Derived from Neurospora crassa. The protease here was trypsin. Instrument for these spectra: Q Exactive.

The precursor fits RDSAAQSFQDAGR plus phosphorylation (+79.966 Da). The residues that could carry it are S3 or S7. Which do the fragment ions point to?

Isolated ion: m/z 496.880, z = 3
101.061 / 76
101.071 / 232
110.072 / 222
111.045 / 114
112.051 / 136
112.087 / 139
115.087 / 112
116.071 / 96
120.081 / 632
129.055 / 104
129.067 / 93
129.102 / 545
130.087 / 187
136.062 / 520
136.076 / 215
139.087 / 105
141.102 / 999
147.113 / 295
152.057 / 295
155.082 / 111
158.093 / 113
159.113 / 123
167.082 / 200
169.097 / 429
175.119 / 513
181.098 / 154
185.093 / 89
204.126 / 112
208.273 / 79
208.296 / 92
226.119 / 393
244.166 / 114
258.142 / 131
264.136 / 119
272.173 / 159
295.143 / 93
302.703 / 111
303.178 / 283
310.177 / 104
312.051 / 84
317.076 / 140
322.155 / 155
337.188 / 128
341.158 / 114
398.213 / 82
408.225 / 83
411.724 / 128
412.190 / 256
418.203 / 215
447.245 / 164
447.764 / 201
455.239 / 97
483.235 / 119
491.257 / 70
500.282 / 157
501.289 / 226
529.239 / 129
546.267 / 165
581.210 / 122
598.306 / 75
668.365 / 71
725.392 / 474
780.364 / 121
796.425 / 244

site: S3 | peptide: RDS[Phospho]AAQSFQDAGR. Compatible with b5 at 581.210 and y7 at 780.364: S3. Not compatible: S7.

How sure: high
Labelled peaks:
| m/z | ion |
|---|---|
| 101.07 | imm. Q |
| 112.09 | imm. R-NH3 |
| 120.08 | imm. F |
| 158.09 | y1-NH3 |
| 175.12 | y1 |
| 303.18 | y3 |
| 341.16 | b3-H3PO4 |
| 412.19 | b4-H3PO4 |
| 418.20 | y4 |
| 483.24 | b5-H3PO4 |
| 529.24 | y5-NH3 |
| 546.27 | y5 |
| 581.21 | b5 |
| 780.36 | y7 |